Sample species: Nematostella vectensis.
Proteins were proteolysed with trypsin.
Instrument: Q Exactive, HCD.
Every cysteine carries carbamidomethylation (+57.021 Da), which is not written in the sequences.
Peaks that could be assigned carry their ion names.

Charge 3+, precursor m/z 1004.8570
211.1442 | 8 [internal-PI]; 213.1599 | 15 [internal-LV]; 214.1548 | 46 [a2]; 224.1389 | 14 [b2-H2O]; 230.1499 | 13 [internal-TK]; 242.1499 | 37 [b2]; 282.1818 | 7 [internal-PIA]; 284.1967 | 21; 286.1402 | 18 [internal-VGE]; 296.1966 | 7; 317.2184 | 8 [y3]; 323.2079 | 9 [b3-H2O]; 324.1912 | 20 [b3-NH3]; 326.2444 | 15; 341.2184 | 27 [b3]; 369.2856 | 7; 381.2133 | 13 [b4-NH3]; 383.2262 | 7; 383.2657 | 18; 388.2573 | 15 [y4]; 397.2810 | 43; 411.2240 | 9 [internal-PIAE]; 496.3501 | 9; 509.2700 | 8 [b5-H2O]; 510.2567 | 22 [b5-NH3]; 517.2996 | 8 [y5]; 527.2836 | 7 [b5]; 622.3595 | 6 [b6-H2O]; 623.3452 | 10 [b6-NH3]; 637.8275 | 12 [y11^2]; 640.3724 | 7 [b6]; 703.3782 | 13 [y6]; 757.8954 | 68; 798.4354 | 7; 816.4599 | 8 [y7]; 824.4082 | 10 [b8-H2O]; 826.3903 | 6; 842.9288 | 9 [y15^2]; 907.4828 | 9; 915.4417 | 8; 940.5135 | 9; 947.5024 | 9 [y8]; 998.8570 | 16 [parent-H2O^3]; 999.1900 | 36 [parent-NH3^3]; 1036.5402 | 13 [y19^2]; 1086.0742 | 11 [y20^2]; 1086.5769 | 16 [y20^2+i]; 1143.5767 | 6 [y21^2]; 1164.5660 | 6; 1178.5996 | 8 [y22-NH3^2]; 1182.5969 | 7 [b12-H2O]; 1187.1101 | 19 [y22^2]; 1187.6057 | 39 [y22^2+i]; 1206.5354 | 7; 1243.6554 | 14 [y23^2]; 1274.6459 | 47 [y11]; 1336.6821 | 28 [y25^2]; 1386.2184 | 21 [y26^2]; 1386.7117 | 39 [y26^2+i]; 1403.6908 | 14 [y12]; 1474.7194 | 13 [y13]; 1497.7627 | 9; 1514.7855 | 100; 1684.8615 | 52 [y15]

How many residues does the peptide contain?
A total of 28 residues.

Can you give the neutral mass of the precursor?
With 1.00728 as the proton mass, (m/z − 1.00728) × 3 = 3011.549 Da.

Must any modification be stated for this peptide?
The answer is no.

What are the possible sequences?
QLVGEISDVGTTKPIAEPTEMLWEAGIK
ID confidence: 99%

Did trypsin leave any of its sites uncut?
No missed sites.

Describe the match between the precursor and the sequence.
Theoretical m/z = 1004.8581, thus error = -1.1 ppm.